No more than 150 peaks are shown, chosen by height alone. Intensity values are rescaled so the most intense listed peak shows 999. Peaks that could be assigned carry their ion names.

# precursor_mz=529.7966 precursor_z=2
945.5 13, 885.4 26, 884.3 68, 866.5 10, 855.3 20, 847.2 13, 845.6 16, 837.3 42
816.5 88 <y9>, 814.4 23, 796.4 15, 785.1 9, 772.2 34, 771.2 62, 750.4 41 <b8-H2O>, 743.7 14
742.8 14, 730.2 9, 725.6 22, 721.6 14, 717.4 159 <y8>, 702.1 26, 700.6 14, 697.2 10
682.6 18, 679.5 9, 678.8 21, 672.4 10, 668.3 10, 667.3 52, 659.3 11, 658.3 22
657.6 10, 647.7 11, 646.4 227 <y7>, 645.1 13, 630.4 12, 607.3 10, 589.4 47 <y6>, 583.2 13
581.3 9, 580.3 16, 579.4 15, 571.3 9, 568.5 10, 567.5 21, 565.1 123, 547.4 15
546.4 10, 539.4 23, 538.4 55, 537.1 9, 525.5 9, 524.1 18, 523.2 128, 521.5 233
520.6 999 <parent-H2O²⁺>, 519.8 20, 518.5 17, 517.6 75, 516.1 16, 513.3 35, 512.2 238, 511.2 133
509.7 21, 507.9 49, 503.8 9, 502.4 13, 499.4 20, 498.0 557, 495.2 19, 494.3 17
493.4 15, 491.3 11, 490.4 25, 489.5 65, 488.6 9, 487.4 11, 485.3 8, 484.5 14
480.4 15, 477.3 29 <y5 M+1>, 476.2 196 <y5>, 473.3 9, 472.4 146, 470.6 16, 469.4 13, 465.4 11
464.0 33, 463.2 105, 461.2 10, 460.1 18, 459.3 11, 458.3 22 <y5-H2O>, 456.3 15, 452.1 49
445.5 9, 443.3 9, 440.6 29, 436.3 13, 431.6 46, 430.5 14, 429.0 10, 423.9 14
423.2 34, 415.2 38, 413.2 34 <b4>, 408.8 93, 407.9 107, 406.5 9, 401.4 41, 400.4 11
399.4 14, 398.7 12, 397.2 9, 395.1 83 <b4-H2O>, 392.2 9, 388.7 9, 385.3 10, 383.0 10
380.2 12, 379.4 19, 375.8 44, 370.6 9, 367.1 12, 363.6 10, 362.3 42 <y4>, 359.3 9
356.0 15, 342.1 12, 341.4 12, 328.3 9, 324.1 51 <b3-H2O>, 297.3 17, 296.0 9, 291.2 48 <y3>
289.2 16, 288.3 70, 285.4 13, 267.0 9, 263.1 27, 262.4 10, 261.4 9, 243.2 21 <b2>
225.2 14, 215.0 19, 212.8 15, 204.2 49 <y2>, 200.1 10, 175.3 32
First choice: EIVAGLNASGK
Posterior probability: 99%
Calculated mass: 1057.5768 Da
Intensity explained: 34%
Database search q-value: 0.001
Protein: L-arabinose isomerase (araA, A0A1M5V5I3)
Position in protein: 33-43
Organism: Butyrivibrio fibrisolvens
Order taken from the database: E1-I2, G10-K11

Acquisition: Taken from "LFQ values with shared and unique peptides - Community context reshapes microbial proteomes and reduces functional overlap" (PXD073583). Recorded for this sample: medium: YCFA medium. The protease used was trypsin. Fragmentation used: CID. Fragment m/z values are accurate only to about 0.5.